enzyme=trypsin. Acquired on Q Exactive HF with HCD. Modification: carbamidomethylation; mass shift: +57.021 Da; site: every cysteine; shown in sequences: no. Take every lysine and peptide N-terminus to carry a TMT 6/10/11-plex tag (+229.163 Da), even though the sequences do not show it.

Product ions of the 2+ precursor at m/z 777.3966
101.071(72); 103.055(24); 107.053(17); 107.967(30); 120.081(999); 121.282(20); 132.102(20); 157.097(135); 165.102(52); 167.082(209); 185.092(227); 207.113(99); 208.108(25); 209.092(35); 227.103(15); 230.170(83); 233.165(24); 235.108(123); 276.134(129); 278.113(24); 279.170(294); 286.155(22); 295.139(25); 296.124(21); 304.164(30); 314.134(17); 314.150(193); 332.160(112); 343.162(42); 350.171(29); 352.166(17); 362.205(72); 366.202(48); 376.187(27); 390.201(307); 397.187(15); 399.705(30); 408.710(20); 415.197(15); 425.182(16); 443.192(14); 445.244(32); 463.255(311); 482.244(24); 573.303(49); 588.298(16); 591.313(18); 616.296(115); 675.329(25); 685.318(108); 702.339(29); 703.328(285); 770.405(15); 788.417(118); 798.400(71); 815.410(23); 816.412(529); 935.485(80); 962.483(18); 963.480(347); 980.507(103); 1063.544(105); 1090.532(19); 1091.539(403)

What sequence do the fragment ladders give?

The precursor has m/z 777.3966 and charge 2+, which gives a neutral mass of 1552.779 Da.

Series: y; read from: C-terminus; start: water plus a proton (19.018):
y1 132.102: +113.084 = L/I
y2 279.170: +147.068 = F
y3 366.202: +87.032 = S
y4 463.255: +97.053 = P
y5 591.313: +128.058 = Q
From: last y ion; to: whole peptide (MH+); difference: 962.47 = unidentified residues

b-ion series, N-terminus onward, starting at 1.007 (a proton):
b1 390.201: +389.194 = C(+57.02) with the terminal +229.16
b3 616.296: +226.095 = possibly E + P (order not shown)
b4 703.328: +87.032 = S
b5 816.412: +113.084 = L/I
b6 963.480: +147.068 = F
b7 1091.539: +128.059 = Q

What the steps support is C[gap 226.095]SLFQPSFL; they leave the rest open. Leu and Ile weigh the same, so both are written L.

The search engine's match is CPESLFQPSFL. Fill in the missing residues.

Gap 226.095 -> PE (226.095)
Calculated mass 1552.780 Da; observed 1552.779 Da.

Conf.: 99%
Assignments: 120.081: imm(F), 816.412: b5, 1091.539: b7, 963.480: b6, 463.255: y4, 390.201: b1, 279.170: y2, 703.328: b4, 185.092: internal PS, 167.082: internal PS-H2O, 314.150: internal PSF-H2O, 157.097: internal PS-CO, 276.134: internal FQ, 235.108: internal SF, 788.417: a5, 616.296: b3, 332.160: internal PSF, 685.318: b4-H2O, 1063.544: a7, 207.113: internal SF-CO, 230.170: tag ion, 935.485: a6, 101.071: imm(Q), 362.205: a1, 798.400: b5-H2O, 573.303: y5-H2O, 366.202: y3, 209.092: internal PE-H2O, 445.244: y4-H2O, 675.329: a4, 296.124: internal PES-H2O, 132.102: y1, 591.313: y5, 314.134: internal PES, 588.298: a3, 227.103: internal PE